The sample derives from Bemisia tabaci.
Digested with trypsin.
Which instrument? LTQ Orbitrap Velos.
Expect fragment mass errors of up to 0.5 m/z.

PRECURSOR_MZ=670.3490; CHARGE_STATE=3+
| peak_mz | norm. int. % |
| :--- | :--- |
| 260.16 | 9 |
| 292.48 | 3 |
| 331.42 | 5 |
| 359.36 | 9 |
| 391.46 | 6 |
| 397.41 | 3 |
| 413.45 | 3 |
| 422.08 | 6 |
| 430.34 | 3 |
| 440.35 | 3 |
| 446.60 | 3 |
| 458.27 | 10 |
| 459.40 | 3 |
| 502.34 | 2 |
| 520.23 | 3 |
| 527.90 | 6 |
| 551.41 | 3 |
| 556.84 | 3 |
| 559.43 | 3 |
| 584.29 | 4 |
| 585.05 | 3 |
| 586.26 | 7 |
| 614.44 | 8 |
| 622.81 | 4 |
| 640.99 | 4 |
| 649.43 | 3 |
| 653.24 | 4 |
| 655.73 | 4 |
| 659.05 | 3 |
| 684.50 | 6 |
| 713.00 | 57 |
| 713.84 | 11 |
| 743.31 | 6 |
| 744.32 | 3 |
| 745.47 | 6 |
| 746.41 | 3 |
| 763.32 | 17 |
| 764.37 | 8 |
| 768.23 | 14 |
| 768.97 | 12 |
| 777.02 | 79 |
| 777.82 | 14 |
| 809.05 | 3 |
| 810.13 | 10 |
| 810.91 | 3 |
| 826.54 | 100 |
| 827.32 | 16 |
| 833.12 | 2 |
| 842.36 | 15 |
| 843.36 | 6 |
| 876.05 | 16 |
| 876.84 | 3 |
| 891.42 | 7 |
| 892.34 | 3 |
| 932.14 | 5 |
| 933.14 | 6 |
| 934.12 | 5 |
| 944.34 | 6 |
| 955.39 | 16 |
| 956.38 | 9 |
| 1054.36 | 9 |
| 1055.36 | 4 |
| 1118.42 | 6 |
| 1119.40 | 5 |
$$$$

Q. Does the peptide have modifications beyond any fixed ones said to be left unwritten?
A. No, none to report.

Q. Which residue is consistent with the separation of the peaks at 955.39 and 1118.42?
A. Between the peaks lies a gap of 163.03, matching tyrosine (Y), for which the residue mass is 163.06.

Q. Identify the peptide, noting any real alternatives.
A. TSRPETAVIYKNEEPFK 99%

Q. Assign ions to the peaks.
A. 520.23 (y4) | 527.90 (y8++) | 584.29 (y9++) | 743.31 (b7) | 744.32 (b7 isotope) | 763.32 (y6) | 764.37 (y6 isotope) | 810.13 (b14++) | 842.36 (b8) | 843.36 (b8 isotope) | 891.42 (y7) | 892.34 (y7 isotope) | 955.39 (b9) | 956.38 (b9 isotope) | 1054.36 (y8) | 1055.36 (y8 isotope) | 1118.42 (b10) | 1119.40 (b10 isotope)

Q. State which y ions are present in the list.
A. y4, y6, y7, y8 and y9.

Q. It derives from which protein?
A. transketolase (BEMITA_LOCUS270, A0A9N9ZYM0), residues 524 to 540.